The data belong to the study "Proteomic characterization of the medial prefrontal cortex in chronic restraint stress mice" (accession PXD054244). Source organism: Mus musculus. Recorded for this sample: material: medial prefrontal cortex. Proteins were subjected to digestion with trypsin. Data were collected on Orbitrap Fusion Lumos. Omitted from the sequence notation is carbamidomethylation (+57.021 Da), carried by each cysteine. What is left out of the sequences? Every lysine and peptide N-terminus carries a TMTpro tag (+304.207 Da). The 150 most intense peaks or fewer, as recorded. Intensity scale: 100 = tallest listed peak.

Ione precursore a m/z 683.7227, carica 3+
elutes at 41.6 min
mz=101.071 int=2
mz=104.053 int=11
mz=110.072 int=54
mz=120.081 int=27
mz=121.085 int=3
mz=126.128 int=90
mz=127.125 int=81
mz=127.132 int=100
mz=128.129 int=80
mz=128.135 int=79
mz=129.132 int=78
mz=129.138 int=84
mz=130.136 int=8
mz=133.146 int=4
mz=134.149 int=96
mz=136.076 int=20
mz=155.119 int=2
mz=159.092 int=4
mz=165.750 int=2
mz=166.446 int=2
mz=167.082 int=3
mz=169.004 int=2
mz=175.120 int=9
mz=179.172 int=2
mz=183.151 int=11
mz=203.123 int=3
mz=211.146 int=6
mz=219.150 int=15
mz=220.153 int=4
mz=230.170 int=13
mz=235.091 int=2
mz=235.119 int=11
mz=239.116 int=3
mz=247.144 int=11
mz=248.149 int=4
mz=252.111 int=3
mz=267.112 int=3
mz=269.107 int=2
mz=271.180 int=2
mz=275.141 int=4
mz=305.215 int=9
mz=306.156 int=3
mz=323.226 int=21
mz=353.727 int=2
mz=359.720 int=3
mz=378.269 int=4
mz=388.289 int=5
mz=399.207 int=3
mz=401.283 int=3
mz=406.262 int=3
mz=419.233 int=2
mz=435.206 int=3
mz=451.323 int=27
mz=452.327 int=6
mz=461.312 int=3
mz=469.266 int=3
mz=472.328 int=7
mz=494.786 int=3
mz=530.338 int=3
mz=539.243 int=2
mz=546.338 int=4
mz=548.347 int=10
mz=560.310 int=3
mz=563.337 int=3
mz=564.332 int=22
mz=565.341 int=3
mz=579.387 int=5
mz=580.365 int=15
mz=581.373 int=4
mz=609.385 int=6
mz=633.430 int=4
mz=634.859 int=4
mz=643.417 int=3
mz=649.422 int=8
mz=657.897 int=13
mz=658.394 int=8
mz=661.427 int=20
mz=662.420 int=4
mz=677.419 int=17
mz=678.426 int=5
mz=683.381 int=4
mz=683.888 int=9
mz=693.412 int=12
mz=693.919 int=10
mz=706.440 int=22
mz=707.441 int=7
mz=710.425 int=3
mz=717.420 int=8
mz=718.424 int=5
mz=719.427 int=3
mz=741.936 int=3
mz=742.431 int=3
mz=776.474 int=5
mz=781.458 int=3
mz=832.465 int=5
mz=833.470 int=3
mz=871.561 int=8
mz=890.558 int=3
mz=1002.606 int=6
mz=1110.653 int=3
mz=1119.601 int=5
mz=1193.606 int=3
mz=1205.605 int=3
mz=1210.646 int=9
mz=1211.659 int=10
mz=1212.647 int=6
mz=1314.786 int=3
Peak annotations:
451.323	y1 +K
579.387	y2 +Q
710.425	y3 +M
781.458	y4 +A
461.312	b2 +GV
548.347	b3 +S
661.427	b4 +I
871.561	b6 +PL
1002.606	b7 +M
634.859	b9^2 +HE
693.412	y3-NH3
530.338	b3-H2O
643.417	b4-H2O
633.430	a4
101.071	Imm-Q
104.053	Imm-M
110.072	Imm-H
305.215	cleaved tag
126.128	reporter
127.125	reporter
127.132	reporter
128.129	reporter
128.135	reporter
129.132	reporter
129.138	reporter
130.136	reporter
133.146	reporter
134.149	reporter
452.327	y1 iso1
Putative peptide: GVSIPLMHEAMQK, 99%
PTMs: only the fixed ones
Mass error: +2.7 ppm
Share of listed intensity explained: 65%
Backbone bonds with an ion: 9 of 12
Protein: GRB10-interacting GYF protein 2 (Gigyf2, Q6Y7W8)
Taxon: Mus musculus
Precursor neutral mass: 2048.146 Da
Order not shown by the fragments: G1-V2, P5-L6, H8-E9